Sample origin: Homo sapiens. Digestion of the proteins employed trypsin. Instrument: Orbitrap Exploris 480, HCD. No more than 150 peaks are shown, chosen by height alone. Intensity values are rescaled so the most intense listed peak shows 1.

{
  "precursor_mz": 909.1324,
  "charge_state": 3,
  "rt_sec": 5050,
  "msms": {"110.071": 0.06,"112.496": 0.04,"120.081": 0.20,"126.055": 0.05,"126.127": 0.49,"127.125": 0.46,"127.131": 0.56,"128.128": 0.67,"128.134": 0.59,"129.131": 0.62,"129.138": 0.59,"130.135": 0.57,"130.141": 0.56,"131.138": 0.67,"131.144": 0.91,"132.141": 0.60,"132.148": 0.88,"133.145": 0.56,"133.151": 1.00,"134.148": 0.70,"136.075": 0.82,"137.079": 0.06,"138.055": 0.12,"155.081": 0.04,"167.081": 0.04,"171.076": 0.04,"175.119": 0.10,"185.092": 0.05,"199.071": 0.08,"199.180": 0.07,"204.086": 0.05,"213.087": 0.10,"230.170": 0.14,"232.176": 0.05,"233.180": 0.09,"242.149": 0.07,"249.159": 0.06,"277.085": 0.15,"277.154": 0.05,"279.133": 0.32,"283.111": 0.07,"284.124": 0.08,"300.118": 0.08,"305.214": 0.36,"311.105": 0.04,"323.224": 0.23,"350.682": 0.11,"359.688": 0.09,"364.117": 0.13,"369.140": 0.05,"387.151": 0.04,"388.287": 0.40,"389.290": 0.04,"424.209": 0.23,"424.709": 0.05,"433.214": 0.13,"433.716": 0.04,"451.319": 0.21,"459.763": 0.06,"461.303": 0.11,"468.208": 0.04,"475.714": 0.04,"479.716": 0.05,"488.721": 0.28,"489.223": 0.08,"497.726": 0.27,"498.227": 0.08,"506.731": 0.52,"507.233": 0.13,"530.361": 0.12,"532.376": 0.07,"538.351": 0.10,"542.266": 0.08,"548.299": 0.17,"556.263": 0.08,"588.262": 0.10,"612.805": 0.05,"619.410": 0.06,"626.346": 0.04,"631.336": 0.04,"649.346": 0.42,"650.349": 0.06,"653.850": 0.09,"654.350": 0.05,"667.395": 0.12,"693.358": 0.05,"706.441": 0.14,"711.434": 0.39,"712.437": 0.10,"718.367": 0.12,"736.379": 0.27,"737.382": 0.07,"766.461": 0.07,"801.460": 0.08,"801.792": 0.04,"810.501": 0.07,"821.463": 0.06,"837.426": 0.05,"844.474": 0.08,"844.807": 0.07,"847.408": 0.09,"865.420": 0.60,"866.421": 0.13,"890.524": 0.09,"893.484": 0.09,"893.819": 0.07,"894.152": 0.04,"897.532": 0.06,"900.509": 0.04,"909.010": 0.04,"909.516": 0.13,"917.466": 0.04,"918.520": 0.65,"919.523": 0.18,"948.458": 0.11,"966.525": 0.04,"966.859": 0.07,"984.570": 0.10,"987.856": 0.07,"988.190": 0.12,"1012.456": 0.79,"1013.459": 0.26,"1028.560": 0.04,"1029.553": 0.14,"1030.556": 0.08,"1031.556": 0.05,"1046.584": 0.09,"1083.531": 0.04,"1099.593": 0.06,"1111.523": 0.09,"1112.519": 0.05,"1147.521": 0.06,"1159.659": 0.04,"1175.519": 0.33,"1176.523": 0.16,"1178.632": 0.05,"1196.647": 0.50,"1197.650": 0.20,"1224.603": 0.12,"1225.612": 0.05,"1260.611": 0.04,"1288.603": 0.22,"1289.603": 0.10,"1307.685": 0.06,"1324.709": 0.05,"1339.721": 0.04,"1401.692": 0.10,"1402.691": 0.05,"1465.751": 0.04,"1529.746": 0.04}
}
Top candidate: [TMTpro]-GGETSEM[Oxidation]YLIQPDSSVK[TMTpro]PY
Confidence in the match: 99%
PTMs: a TMTpro tag on the N-terminus, oxidation on M7 and a TMTpro tag on K17
Theoretical neutral mass: 2724.3813 Da
Precursor mass error: -2.2 ppm
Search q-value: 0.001
From protein: Fibrinogen beta chain (FGB, P02675)
Position in protein: 248-266
Protein's organism: Homo sapiens
Residues the ladder does not order: G1-E3, P18-Y19
Peak annotations: tag reporter = 126.127, tag reporter = 127.125, tag reporter = 127.131, tag reporter = 128.128, tag reporter = 128.134, tag reporter = 129.131, tag reporter = 129.138, tag reporter = 130.135, tag reporter = 130.141, tag reporter = 131.138, tag reporter = 131.144, tag reporter = 132.141, tag reporter = 132.148, tag reporter = 133.145, tag reporter = 133.151, tag reporter = 134.148, Imm-Y = 136.075, Imm-Y+i = 137.079, internal PD-CO = 185.092, internal PD = 213.087, internal IQ = 242.149, internal YL-CO = 249.159, internal EM[Oxidation] = 277.085, internal YL = 277.154, y2 = 279.133, internal M[Oxidation]Y-CO = 283.111, internal PDS = 300.118, intact tag = 305.214, internal M[Oxidation]Y = 311.105, internal SEM[Oxidation] = 364.117, internal PDSS = 387.151, internal K[TMTpro]P = 530.361, internal VK[TMTpro] = 532.376, b3 = 548.299, internal SVK[TMTpro] = 619.410, b4-H2O = 631.336, b4 = 649.346, b4+i = 650.349, y9-H2O(2+) = 653.850, y9-H2O(2+)+i = 654.350, internal SSVK[TMTpro] = 706.441, y3 = 711.434, y3+i = 712.437, b5-H2O = 718.367, b5 = 736.379, b5+i = 737.382, y4 = 810.501, a6 = 837.426, b6-H2O = 847.408, b6 = 865.420, b6+i = 866.421, y5 = 897.532, internal PDSSVK[TMTpro] = 918.520, internal PDSSVK[TMTpro]+i = 919.523, b7-CH4SO = 948.458, y6 = 984.570, b7 = 1012.456, b7+i = 1013.459, y7 = 1099.593, b8-CH4SO = 1111.523, b8-CH4SO+i = 1112.519, a8 = 1147.521, b8 = 1175.519, b8+i = 1176.523, y8-H2O = 1178.632, y8 = 1196.647, y8+i = 1197.650, b9-CH4SO = 1224.603, b9-CH4SO+i = 1225.612, a9 = 1260.611, b9 = 1288.603, b9+i = 1289.603, y9-NH3 = 1307.685, y9 = 1324.709, b10 = 1401.692, b10+i = 1402.691, b11-CH4SO = 1465.751, b11 = 1529.746